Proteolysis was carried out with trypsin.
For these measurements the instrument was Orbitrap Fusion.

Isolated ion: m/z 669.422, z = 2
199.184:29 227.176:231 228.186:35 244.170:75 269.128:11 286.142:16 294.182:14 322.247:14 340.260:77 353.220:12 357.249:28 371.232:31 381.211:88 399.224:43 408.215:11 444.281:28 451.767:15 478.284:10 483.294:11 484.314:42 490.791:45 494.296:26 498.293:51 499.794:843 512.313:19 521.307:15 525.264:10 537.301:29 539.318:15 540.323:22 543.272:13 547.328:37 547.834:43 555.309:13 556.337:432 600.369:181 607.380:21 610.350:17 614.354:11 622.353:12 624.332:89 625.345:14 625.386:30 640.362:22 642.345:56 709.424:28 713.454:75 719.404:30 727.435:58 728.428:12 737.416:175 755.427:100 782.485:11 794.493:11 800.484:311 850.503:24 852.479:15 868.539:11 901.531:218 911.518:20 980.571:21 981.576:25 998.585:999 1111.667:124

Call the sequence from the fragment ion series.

The 2+ precursor at m/z 669.422 corresponds to a neutral mass of 1336.829 Da.

y ladder, read from the C-terminal end, beginning with water plus a proton (19.018):
y 357.249: +338.231 = unidentified residues
y 444.281: +87.032 = S
y 600.369: +156.088 = perhaps R, or G + V (order unknown)
y 713.454: +113.085 = L/I
y 800.484: +87.030 = S
y 901.531: +101.047 = T
y 998.585: +97.054 = P
y 1111.667: +113.082 = L/I
The last y ion falls 226.17 short of MH+, which corresponds to tentatively L/I + L/I

Reading the b ions from the N-terminus, with a proton (1.007) as the start:
b2 227.176: +226.169 = tentatively L/I + L/I
b3 340.260: +113.084 = L/I
b 625.386: +285.126 = perhaps E + R (order unknown)

Combined: <gap 226.169>LPTSL<gap 156.088>S<gap 338.231>. These steps give only the mass of each gap. I and L are not distinguished.

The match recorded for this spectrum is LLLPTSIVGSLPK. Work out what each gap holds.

- LL: calculated 226.168, observed 226.169
- VG: calculated 156.090, observed 156.088
- LPK: calculated 338.232, observed 338.231
Its calculated mass is 1336.833 Da, and the precursor gives 1336.829.

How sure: 0.99
Ions assigned: b2 at 227.176; b3-18 at 322.247; b3 at 340.260; y3 at 357.249; int. LPTS at 399.224; y4 at 444.281; y5-18 at 483.294; y10-18^2 at 490.791; int. PTSIV at 498.293; y10^2 at 499.794; y11-18^2 at 547.328; y11-18^2 iso1 at 547.834; int. PTSIVG at 555.309; y11^2 at 556.337; y6 at 600.369; b6-18 at 607.380; b6 at 625.386; y7 at 713.454; y8 at 800.484; y9 at 901.531; y10-18 at 980.571; y10-18 iso1 at 981.576; y10 at 998.585; y11 at 1111.667